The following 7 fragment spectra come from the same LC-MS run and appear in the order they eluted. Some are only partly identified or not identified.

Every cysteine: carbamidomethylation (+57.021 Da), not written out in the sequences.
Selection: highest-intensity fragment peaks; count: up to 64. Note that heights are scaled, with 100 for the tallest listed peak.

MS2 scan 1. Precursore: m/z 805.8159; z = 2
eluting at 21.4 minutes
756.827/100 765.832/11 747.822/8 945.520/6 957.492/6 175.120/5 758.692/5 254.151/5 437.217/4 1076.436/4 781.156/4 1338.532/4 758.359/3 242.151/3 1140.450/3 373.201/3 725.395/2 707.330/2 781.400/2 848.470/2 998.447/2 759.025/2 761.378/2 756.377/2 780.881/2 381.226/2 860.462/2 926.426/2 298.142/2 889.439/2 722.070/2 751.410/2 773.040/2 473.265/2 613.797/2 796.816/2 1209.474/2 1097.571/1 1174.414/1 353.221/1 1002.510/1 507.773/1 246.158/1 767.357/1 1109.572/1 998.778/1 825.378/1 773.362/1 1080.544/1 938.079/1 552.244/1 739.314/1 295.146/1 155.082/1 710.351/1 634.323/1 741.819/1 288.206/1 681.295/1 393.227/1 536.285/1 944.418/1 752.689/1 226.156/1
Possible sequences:
- RFS[Phospho]SGGEEEDFDR	95%
Cleavages seen: 4 of 12; Order not fixed by the main ion series: R1-S3, S4-E9, F11-D12
Matched peaks: 756.827 = parent-H3PO4²⁺; 175.120 = y1; 437.217 = y3; 1076.436 = b10-H3PO4; 1338.532 = b12-H3PO4; 1140.450 = y10; 373.201 = b3-H3PO4; 796.816 = parent-H2O²⁺; 1209.474 = y11-H3PO4; 1174.414 = b10; 552.244 = y4

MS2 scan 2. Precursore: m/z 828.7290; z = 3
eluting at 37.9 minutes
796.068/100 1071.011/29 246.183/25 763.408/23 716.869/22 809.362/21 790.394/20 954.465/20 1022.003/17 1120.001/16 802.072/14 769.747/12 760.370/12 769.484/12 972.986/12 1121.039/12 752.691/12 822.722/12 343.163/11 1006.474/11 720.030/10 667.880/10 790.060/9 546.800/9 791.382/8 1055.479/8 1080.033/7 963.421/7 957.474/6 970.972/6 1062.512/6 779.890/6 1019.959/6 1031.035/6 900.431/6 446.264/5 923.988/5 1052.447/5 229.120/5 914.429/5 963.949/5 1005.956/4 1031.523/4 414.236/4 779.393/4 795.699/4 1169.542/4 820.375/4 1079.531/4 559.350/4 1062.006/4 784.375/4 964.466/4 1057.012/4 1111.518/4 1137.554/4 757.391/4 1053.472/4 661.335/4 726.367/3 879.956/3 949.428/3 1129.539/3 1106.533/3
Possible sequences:
- LDNVGETRS[Phospho]PQDRS[Phospho]PILAEVK	90%
- LDNVGET[Phospho]RSPQDRS[Phospho]PILAEVK	5%
The doubt is over which residue is modified.
Cleavages seen: 10 of 20; Order not fixed by the main ion series: L1-D2, V4-S9, P10-D12, R13-S14, P15-I16
Matched peaks (top candidate): 796.068 = parent-H3PO4³⁺; 1071.011 = b19-H3PO4²⁺; 246.183 = y2; 716.869 = y12²⁺; 809.362 = b14-H3PO4²⁺; 954.465 = b9-H3PO4; 1120.001 = b19²⁺; 769.484 = y7; 972.986 = y17-H3PO4²⁺; 752.691 = y19³⁺; 822.722 = parent-H2O³⁺; 343.163 = b3; 667.880 = y12-H3PO4²⁺; 546.800 = y9²⁺; 1055.479 = b18²⁺; 963.421 = b16²⁺; 970.972 = b17-H3PO4²⁺; 1062.512 = y18-H2O²⁺; 1019.959 = b17²⁺; 446.264 = y4; 1052.447 = b9; 229.120 = b2; 914.429 = b16-H3PO4²⁺; 1169.542 = b20²⁺; 559.350 = y5; 879.956 = y15-H3PO4²⁺

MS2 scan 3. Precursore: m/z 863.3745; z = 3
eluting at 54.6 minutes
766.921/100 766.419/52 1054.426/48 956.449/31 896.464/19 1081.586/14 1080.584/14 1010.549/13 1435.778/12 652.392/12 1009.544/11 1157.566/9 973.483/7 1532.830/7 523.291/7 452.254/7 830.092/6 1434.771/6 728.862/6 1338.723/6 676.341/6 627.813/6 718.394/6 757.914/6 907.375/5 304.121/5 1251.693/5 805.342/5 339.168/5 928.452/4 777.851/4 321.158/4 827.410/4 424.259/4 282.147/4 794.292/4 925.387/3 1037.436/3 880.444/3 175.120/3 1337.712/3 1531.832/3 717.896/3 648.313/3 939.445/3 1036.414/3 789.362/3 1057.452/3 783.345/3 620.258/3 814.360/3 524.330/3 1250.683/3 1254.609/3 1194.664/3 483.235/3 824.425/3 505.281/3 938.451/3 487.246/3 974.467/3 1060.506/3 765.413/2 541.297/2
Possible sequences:
- ECSLS[Phospho]PKSTS[Phospho]PPPSPEVWAESR	35%
- ECS[Phospho]LSPKSTS[Phospho]PPPSPEVWAESR	25%
- ECS[Phospho]LS[Phospho]PKSTSPPPSPEVWAESR	10%
- other	30%
The doubt is over which residue is modified.
Matched peaks (top candidate): 956.449 = y8-NH3; 1157.566 = y10; 973.483 = y8; 676.341 = y12²⁺; 627.813 = y11²⁺; 175.120 = y1; 648.313 = y5; 1254.609 = y11; 487.246 = y8²⁺; 1060.506 = y9

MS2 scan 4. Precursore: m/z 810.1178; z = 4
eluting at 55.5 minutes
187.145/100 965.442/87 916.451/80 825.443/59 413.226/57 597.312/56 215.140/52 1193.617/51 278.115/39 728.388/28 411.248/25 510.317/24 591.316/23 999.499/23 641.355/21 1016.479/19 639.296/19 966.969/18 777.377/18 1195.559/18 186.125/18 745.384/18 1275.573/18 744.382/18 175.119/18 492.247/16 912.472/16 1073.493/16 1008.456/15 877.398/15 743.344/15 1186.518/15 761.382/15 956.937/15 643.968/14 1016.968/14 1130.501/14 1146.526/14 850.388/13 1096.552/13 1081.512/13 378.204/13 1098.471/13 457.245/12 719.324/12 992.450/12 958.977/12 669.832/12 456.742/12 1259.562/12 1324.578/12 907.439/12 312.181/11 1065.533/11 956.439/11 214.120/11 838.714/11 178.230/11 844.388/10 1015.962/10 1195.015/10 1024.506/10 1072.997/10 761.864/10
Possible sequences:
- TLYNVEEEDNTPSTHFS[Phospho]PPSSPSMVVHR	60%
- TLYNVEEEDNTPS[Phospho]THFSPPSSPSMVVHR	20%
- TLYNVEEEDNTPST[Phospho]HFSPPSSPSMVVHR	15%
The doubt is over which residue is modified.
Matched peaks (top candidate): 187.145 = a2; 965.442 = y17²⁺; 916.451 = y17-H3PO4²⁺; 825.443 = y7; 413.226 = y7²⁺; 597.312 = y11²⁺; 215.140 = b2; 1193.617 = y11; 278.115 = int(YN); 728.388 = y6; 411.248 = y3; 510.317 = y4; 591.316 = b5; 999.499 = y9; 641.355 = y5; 966.969 = y18-H3PO4²⁺; 186.125 = int(NV-CO); 175.119 = y1; 492.247 = b4; 912.472 = y8; 1073.493 = y19²⁺+i; 1186.518 = y21-NH3²⁺; 956.937 = y17-NH3²⁺; 643.968 = y17³⁺; 1130.501 = y20²⁺; 1096.552 = y10; 1081.512 = y20-H3PO4²⁺; 378.204 = b3; 457.245 = y8²⁺+i; 456.742 = y8²⁺; 312.181 = y2; 956.439 = y17-H2O²⁺; 214.120 = int(NV); 1015.962 = y18²⁺; 1195.015 = y21²⁺; 1072.997 = y19²⁺

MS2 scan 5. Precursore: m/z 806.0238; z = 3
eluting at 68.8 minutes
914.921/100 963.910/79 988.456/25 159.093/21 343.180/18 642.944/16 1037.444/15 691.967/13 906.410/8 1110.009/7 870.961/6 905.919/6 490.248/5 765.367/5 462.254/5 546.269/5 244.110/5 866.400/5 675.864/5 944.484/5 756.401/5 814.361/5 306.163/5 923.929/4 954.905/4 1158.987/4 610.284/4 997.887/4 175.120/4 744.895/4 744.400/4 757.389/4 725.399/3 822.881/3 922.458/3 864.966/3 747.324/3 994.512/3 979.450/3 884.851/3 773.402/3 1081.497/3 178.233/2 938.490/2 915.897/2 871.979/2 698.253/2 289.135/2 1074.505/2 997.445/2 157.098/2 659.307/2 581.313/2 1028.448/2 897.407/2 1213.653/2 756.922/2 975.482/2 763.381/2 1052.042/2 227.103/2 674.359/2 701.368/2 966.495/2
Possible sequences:
- VGWFPSDCLEEVANRS[Phospho]QEGR	90%
Cleavages seen: 7 of 19; Order not fixed by the main ion series: P5-D7, C8-Q17, E18-G19
Matched peaks: 914.921 = y16-H3PO4²⁺; 963.910 = y16²⁺; 988.456 = y17-H3PO4²⁺; 159.093 = W immonium; 343.180 = b3; 1037.444 = y17²⁺; 691.967 = y17³⁺; 1110.009 = y19-H3PO4²⁺; 490.248 = b4; 765.367 = y13-H3PO4²⁺; 462.254 = a4; 244.110 = int(GW); 866.400 = y15-H3PO4²⁺; 814.361 = y13²⁺; 954.905 = y16-H2O²⁺; 1158.987 = y19²⁺; 175.120 = y1; 822.881 = y14-H3PO4²⁺; 979.450 = b17-H3PO4²⁺; 1081.497 = y18-H3PO4²⁺; 157.098 = b2; 1028.448 = b17²⁺

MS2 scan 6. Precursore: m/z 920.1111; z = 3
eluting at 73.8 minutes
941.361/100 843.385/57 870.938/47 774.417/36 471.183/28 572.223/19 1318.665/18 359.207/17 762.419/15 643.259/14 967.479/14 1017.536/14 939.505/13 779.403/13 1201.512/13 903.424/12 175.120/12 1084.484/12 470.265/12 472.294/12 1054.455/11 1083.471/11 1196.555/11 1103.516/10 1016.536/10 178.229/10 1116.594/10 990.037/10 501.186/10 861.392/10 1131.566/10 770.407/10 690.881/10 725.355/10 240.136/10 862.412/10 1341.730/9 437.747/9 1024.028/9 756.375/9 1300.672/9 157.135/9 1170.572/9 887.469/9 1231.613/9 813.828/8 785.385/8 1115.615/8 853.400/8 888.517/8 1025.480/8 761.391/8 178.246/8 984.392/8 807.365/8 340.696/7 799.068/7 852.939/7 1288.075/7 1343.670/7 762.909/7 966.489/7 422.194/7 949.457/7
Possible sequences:
- AIGTACTLDKLSSPAAFLPACSS[Phospho]PSR	70%
- AIGTACTLDKLSSPAAFLPACS[Phospho]SPSR	15%
The doubt is over which residue is modified.
Matched peaks (top candidate): 941.361 = y8; 843.385 = y8-H3PO4; 471.183 = y8²⁺; 1318.665 = b13; 359.207 = y3; 779.403 = b16²⁺; 1201.512 = y10; 903.424 = b9; 175.120 = y1; 1054.455 = y9; 1103.516 = y10-H3PO4; 770.407 = b16-H2O²⁺; 240.136 = int(PAA); 1300.672 = b13-H2O; 157.135 = a2; 852.939 = b17²⁺; 422.194 = y8-H3PO4²⁺

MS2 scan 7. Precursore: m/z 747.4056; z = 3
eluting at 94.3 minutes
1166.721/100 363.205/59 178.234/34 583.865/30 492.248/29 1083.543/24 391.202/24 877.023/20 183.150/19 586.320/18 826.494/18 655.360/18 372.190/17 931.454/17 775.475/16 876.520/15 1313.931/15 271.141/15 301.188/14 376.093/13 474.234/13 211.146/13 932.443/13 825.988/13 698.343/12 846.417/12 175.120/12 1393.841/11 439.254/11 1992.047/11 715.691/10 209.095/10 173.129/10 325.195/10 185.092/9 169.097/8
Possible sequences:
- [Gln->pyro-Glu]-QPS[Phospho]ITTGVNIPIITELAKPGK	90%
Cleavages seen: 8 of 20; Order not fixed by the main ion series: Q1-P2, G7-V8, N9-I10, P11-K18, P19-K21
Matched peaks: 1166.721 = y11; 583.865 = y11²⁺; 492.248 = b5-H3PO4; 391.202 = b4-H3PO4; 877.023 = y17²⁺+i; 826.494 = y16²⁺+i; 372.190 = int(TGVN); 775.475 = y15²⁺; 876.520 = y17²⁺; 271.141 = int(GVN); 301.188 = y3; 376.093 = b3; 825.988 = y16²⁺; 1393.841 = y13; 209.095 = b2

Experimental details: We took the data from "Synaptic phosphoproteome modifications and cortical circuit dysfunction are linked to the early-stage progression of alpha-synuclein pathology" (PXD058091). The sample analysed here came from Mus musculus. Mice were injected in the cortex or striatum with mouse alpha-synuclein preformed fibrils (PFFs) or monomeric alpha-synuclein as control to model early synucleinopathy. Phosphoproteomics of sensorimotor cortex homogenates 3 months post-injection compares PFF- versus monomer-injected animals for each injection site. Experimental condition: strain: C57; material: sensorimotor cortex homogenate; treatment: alpha-synuclein preformed fibrils; time: 3 months post-injection; extract: phosphopeptide enrichment (PolyMAC). Digested with trypsin. For these measurements the instrument was Orbitrap Fusion Lumos and fragmentation was done by HCD.